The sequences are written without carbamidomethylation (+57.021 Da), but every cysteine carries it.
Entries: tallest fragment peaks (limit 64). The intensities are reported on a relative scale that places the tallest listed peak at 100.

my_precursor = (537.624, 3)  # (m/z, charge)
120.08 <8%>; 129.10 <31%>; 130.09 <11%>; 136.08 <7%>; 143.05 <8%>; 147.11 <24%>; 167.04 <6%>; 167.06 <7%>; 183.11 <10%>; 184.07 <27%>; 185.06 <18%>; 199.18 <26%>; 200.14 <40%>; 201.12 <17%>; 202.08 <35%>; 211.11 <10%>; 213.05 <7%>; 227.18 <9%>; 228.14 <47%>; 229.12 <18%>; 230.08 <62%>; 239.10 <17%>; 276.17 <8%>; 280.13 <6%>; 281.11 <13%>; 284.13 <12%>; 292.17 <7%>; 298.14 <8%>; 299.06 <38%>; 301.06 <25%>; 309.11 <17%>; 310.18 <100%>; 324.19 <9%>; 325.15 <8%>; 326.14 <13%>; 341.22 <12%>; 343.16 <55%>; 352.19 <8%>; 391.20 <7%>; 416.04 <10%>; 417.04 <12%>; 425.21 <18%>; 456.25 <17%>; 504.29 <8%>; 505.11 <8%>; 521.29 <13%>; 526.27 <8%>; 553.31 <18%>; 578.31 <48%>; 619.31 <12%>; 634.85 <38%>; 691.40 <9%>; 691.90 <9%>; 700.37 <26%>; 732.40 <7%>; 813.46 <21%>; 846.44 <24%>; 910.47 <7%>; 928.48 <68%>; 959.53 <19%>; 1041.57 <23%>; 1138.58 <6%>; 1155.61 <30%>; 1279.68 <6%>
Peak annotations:
y1 +K 147.11
y2 +Y 310.18
y3 +D 425.21
y4 +K 553.31
y5 +F 700.37
y6 +L 813.46
y7 +D 928.48
y8 +I 1041.57
y8 2+ 521.29
y9 +N 1155.61
y9 2+ 578.31
y10 2+ +I 634.85
y11 2+ +L 691.40
b2 +ND 230.08
b3 +L 343.16
b4 +I 456.25
y1-H2O 129.10
y1-NH3 130.09
y2-H2O 292.17
y7-H2O 910.47
y9-NH3 1138.58
b2-NH3 213.05
b3-H2O 325.15
b3-NH3 326.14
a2 202.08
int LI-CO 199.18
int IN-CO 200.14
int DL-CO 201.12
int LI 227.18
int IN 228.14
int DL 229.12
int FK 276.17
int LIN 341.22
int FKD 391.20
int DLFK 504.29
imm. F 120.08
imm. Y 136.08
y11 2+ isotope 691.90
Suggested sequence: NDLINIDLFKDYK
How sure: 0.99
Modifications: none | Intensity explained: 72% | Bond coverage: 11 of 12 | From protein: Putative methyltransferase NSUN7 (NSUN7, Q8NE18) | Residues: 259-271

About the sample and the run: Biological source: Homo sapiens. The digestion used trypsin. MS/MS fragmentation: HCD.